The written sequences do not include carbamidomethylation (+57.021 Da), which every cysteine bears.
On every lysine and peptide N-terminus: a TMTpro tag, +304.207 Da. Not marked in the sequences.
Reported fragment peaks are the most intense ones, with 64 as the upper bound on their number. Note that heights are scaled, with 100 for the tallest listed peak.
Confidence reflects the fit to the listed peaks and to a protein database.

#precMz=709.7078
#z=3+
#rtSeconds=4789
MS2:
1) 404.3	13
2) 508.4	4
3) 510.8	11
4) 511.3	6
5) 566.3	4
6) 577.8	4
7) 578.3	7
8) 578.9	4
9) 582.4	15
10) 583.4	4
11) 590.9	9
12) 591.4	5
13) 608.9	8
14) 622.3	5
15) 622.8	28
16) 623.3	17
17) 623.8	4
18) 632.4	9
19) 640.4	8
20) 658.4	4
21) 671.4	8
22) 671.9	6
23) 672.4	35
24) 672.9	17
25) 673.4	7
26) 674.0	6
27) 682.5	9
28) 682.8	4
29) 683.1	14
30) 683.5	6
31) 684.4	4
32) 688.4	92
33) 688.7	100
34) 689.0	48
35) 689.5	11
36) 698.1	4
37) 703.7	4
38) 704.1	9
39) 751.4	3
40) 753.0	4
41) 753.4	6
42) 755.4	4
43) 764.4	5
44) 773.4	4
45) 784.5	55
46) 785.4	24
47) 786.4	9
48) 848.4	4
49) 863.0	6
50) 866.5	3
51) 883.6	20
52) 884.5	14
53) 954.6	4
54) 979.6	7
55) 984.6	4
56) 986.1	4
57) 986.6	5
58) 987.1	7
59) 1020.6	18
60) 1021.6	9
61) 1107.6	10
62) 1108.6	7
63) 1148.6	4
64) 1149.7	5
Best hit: VPMM[Oxidation]SLQHVTTPYFR
Confidence: 0.80
Next best: VPM[Oxidation]MSLQHVTTPYFR [0.15]
Precursor neutral mass: 2126.102 Da
Explained peaks (top candidate): b1 at 404.3, y8^2+ at 510.8, y4 at 582.4, y4 isotope at 583.4, b3 at 632.4, b9^2+ at 672.4, prec-H2O^3+ at 704.1, b11^2+ at 773.4, y6 at 784.5, y6 isotope at 785.4, b5 at 866.5, y7 at 883.6, y7 isotope at 884.5, b6 at 979.6, y8 at 1020.6, y8 isotope at 1021.6, b7 at 1107.6, b7 isotope at 1108.6, y9 at 1148.6

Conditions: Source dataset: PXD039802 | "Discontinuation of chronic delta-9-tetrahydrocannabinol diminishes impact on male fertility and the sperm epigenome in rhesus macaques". In terms of species, the sample is from Macaca mulatta. Experimental condition: run type: fraction series; material: seminal fluid; mixed conditions: pre-THC, moderate THC, heavy THC and post-discontinuation samples plus pooled reference. The protease here was trypsin. Acquired on Orbitrap Fusion. Fragment tolerance: 0.5 m/z.